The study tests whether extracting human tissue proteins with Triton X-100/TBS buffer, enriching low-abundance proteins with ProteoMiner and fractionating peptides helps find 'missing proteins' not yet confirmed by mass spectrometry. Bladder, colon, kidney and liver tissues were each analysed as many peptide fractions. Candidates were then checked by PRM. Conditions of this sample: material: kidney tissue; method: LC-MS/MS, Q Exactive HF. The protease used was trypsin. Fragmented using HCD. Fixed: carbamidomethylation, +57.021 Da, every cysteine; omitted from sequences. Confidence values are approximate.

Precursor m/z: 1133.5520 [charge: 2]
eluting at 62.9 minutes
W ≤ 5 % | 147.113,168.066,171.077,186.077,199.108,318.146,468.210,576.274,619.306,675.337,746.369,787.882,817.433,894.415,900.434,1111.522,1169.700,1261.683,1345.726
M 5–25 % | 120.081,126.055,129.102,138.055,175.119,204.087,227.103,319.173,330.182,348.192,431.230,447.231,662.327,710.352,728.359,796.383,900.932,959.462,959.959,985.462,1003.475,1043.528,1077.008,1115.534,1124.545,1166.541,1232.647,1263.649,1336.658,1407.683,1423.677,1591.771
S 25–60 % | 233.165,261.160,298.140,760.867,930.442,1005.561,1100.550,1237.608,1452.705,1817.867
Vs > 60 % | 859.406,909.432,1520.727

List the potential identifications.
* IFSTPEAPGEHGLAPWEQGSR (99%)

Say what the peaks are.
1520.727 -> y14 | 909.432 -> y17++ | 859.406 -> y7 | 760.867 -> y14++ | 1100.550 -> y10 | 261.160 -> b2 | 930.442 -> y8 | 1237.608 -> y11 | 298.140 -> PEA internal | 1817.867 -> y17 | 233.165 -> a2 | 796.383 -> y15++ | 431.230 -> b4-H2O | 1407.683 -> b14 | 447.231 -> y4 | 1124.545 -> parent-H2O++ | 175.119 -> y1 | 1591.771 -> y15 | 348.192 -> b3 | 227.103 -> PE internal | 1003.475 -> y19++ | 330.182 -> b3-H2O | 959.959 -> y18++ | 1423.677 -> y13 | 1336.658 -> b13 | 1077.008 -> y20++ | 120.081 -> Imm-F | 1043.528 -> y9 | 319.173 -> y3 | 1166.541 -> b11 | 728.359 -> b7-H2O | 576.274 -> y5 | 746.369 -> b7 | 619.306 -> y11++ | 199.108 -> TP internal | 675.337 -> b6

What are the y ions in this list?
y1, y3, y4, y5, y7, y8, y9, y10, y11, y13, y14, y15, y17, y18, y19 and y20.

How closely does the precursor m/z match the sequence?
Compared with the calculated m/z (1133.5480), the error amounts to +3.5 ppm.

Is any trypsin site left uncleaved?
Zero missed sites.

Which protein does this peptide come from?
Rho GTPase-activating protein 8 (ARHGAP8, P85298), residues 411 to 431.